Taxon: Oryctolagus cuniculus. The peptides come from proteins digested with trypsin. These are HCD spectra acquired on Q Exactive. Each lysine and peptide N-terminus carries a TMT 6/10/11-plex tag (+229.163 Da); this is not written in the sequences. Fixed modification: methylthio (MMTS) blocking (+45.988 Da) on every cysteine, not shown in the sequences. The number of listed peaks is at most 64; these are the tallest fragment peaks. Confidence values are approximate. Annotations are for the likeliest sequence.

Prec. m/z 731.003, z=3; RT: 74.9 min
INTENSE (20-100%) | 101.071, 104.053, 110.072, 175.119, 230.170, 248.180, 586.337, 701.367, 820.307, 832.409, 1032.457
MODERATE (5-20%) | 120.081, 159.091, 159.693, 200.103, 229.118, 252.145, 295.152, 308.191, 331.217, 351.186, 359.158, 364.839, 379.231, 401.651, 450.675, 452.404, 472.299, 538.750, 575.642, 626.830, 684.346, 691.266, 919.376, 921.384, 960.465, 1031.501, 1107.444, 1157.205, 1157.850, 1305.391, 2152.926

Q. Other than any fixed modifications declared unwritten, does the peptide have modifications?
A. The answer is no.

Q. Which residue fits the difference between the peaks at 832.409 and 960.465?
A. The gap amounts to 128.056; the matching residue is glutamine (Q) at residue mass 128.059.

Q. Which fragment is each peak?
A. 701.37 (b4), 104.05 (immonium M), 101.07 (immonium Q), 110.07 (immonium H), 820.31 (y6), 832.41 (b5), 175.12 (y1), 586.34 (b3), 230.17 (intact tag), 1032.46 (y8), 331.22 (a1), 919.38 (y7), 960.47 (b6), 472.30 (b2), 691.27 (y5), 1031.50 (b7), 200.10 (int QA), 295.15 (y2-NH3), 684.35 (b4-NH3), 401.65 (y6-H2O++), 229.12 (int VE)

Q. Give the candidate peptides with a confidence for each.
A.
#1 ELNDMQAQLVEECTHR | very likely